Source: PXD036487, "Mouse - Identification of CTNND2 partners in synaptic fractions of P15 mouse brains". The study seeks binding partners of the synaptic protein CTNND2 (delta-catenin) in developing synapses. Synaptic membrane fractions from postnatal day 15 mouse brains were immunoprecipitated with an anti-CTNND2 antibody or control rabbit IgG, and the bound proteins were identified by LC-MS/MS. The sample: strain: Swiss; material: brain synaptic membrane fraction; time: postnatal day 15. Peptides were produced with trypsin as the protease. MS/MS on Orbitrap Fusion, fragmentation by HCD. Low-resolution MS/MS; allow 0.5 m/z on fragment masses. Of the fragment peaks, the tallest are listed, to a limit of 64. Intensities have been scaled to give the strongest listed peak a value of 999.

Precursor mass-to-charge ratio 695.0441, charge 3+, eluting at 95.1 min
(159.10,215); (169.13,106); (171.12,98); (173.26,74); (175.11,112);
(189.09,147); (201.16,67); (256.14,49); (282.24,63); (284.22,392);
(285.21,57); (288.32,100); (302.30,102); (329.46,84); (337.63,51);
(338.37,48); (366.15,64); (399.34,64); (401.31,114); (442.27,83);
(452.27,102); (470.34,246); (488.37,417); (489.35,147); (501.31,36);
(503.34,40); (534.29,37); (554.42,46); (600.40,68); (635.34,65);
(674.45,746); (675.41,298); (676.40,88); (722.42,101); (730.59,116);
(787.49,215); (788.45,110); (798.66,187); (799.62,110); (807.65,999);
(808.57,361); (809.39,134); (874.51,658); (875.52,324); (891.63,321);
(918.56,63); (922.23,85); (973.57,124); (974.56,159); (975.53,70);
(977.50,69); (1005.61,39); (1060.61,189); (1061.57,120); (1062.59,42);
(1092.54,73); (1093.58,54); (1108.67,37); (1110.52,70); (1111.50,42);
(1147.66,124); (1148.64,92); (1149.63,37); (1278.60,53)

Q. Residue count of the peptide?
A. Length: 20 residues.

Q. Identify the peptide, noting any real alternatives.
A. TSLPAPGPNTSSVSLWSILR
Certainty: confident

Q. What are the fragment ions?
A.
- 175.11: y1 +R
- 288.32: y2 +L
- 401.31: y3 +I
- 201.16: y3++
- 488.37: y4 +S
- 674.45: y5 +W
- 337.63: y5++
- 787.49: y6 +L
- 874.51: y7 +S
- 973.57: y8 +V
- 1060.61: y9 +S
- 1147.66: y10 +S
- 730.59: y13++ +PNT
- 807.65: y15++ +PG
- 891.63: y17++ +PA
- 189.09: b2 +TS
- 302.30: b3 +L
- 399.34: b4 +P
- 1110.52: b12
- 171.12: b2-H2O
- 452.27: b5-H2O
- 918.56: b10-H2O
- 1005.61: b11-H2O
- 503.34: b11-H2O++
- 1092.54: b12-H2O
- 1278.60: b14-H2O
- 442.27: a5
- 284.22: b3-H2O or b6++
- 470.34: b5 or y4-H2O
- 798.66: b16++ or y15-H2O++
- 159.10: W immonium
- 489.35: y4 13C
- 675.41: y5 13C
- 788.45: y6 13C
- 875.52: y7 13C
- 1061.57: y9 13C
- 1093.58: b12-H2O 13C
- 1111.50: b12 13C
- 1148.64: y10 13C

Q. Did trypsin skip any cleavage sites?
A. There are none.

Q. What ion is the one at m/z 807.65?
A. Ion y15++ is the peak at m/z 807.65: the last 15 residues (PGPNTSSVSLWSILR), charge 2+.

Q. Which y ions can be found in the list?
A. y1, y2, y3, y4, y5, y6, y7, y8, y9, y10, y13, y15 and y17.